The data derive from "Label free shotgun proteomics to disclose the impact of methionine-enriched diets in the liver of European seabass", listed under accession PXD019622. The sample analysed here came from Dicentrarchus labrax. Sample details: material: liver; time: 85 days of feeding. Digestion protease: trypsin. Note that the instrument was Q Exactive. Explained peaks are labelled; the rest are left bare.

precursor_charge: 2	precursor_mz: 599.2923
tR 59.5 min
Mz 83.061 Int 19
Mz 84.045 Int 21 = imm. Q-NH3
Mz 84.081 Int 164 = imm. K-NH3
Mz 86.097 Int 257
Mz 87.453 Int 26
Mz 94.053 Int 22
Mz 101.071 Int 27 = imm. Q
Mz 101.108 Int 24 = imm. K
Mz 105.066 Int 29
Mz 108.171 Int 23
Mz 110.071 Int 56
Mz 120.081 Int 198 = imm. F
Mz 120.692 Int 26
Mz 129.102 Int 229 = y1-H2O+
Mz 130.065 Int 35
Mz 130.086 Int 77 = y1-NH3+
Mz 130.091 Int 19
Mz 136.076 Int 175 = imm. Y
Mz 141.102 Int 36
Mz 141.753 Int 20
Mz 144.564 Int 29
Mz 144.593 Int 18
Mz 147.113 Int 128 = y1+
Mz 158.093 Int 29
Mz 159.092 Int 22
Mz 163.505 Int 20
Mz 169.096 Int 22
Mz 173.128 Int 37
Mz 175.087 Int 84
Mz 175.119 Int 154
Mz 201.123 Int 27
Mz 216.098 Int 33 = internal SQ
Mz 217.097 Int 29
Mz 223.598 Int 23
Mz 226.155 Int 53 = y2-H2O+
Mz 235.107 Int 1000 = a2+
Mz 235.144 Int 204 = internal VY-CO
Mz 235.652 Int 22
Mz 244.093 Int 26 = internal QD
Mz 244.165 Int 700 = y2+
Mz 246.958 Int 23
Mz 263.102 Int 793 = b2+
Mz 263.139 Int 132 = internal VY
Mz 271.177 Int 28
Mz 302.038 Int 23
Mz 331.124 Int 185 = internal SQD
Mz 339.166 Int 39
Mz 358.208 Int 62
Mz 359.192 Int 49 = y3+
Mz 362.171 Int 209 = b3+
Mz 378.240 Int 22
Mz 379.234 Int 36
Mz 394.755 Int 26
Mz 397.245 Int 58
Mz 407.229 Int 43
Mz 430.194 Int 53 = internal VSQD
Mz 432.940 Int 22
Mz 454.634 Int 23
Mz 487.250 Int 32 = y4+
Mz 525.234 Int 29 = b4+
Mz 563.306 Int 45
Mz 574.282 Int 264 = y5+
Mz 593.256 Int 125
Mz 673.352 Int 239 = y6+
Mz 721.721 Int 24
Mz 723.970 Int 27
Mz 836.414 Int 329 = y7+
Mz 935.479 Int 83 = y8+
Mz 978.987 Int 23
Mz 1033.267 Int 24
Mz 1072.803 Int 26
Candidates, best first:
  DFVYVSQDPK: 0.99
Molecular formula: C55H80N12O18; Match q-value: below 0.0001; Source protein: Trifunctional enzyme subunit beta, mitochondrial (hadhb, A0A8C4DLP6); Residues: 342-351; Observed mass: 1196.570 Da